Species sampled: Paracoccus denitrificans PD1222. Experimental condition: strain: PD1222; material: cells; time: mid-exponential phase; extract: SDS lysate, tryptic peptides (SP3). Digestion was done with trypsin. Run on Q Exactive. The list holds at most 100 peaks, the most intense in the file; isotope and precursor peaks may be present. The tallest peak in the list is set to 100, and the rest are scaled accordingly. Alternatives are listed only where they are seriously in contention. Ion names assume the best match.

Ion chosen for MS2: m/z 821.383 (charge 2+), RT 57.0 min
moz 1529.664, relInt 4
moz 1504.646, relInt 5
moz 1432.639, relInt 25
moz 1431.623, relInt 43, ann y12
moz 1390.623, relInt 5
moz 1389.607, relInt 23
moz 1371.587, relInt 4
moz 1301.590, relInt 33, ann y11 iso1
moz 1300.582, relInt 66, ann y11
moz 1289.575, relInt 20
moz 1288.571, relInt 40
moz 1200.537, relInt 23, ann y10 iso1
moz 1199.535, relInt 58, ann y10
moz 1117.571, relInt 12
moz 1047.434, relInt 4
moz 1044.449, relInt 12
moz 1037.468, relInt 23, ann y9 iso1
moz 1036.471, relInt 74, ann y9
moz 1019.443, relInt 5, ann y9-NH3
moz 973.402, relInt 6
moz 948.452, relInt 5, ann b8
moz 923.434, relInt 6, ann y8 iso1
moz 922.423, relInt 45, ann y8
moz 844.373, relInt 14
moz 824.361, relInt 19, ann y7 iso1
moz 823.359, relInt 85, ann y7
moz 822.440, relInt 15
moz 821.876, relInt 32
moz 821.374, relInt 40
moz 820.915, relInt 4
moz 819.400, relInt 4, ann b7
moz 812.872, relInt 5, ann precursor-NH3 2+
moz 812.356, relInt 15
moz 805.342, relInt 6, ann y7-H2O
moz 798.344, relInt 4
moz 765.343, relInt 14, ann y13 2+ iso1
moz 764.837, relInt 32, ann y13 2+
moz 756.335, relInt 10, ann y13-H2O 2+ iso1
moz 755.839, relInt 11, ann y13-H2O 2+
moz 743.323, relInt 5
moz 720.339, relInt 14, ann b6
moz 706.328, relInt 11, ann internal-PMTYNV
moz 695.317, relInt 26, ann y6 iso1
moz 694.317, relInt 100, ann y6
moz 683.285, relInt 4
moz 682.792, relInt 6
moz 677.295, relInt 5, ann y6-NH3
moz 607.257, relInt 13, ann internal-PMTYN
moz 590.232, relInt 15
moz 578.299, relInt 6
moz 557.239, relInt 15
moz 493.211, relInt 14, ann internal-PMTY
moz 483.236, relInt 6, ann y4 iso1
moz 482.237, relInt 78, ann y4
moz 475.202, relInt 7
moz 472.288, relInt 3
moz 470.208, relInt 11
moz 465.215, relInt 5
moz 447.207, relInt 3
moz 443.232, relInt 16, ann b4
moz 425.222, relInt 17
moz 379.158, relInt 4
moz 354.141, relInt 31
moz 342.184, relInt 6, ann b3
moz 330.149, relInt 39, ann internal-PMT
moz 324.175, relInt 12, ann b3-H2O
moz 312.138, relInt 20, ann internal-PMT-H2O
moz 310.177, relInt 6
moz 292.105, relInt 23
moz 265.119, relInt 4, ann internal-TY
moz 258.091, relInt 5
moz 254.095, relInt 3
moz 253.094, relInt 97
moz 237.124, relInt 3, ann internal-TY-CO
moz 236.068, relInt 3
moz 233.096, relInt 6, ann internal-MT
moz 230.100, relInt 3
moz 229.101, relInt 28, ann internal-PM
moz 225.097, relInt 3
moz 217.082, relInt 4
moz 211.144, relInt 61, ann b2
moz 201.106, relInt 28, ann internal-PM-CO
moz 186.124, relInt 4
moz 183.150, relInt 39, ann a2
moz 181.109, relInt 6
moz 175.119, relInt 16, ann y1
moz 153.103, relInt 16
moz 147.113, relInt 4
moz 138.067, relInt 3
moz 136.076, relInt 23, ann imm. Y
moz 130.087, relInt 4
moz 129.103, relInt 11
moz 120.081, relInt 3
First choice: LPMTYNVEPDGSYR, 0.99
Backbone bonds with an ion: 10 of 13; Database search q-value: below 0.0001
Likely co-fragmented peptide: HDTPFAETWSC(cam)YK, 2+, precursor 821.35. Ions: 147.113 = y1 | 253.094 = b2 | 310.177 = y2 | 354.141 = b3 | 470.208 = y3 | 557.239 = y4 | 743.323 = y5 | 798.344 = b7 | 844.373 = y6 | 1044.449 = y8 | 1288.571 = y10 | 1389.607 = y11 | 1504.646 = y12